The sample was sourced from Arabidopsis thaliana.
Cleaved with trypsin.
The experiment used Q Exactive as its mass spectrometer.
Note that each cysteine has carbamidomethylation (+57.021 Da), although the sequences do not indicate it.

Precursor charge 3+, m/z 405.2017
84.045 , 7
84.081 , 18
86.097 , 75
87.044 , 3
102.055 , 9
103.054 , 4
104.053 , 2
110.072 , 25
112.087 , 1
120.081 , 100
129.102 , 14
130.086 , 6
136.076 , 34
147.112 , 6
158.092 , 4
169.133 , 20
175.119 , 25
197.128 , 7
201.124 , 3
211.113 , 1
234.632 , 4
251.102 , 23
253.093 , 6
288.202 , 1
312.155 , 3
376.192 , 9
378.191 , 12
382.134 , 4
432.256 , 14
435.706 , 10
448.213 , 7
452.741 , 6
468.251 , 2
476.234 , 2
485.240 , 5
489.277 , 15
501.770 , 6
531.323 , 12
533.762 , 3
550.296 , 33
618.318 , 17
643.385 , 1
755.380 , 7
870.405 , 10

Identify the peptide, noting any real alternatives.
FPVDHEINSR
Chance of being right: 99%

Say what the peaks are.
Imm-E-H2O (84.045); Imm-L/I (86.097); Imm-E (102.055); Imm-H (110.072); Imm-R-NH3 (112.087); Imm-F (120.081); y1-NH3 (158.092); internal PV-CO (169.133); y1 (175.119); internal PV (197.128); internal DH (253.093); internal PVD (312.155); y3 (376.192); y6 2+ (378.191); internal DHE (382.134); y7 2+ (435.706); y8-H2O 2+ (476.234); y8 2+ (485.240); y4 (489.277); y9 2+ (533.762); y5 (618.318); y6 (755.380); y7 (870.405)

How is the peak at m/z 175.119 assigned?
That's y1 at m/z 175.119, in other words the last residue (R), charge 1+.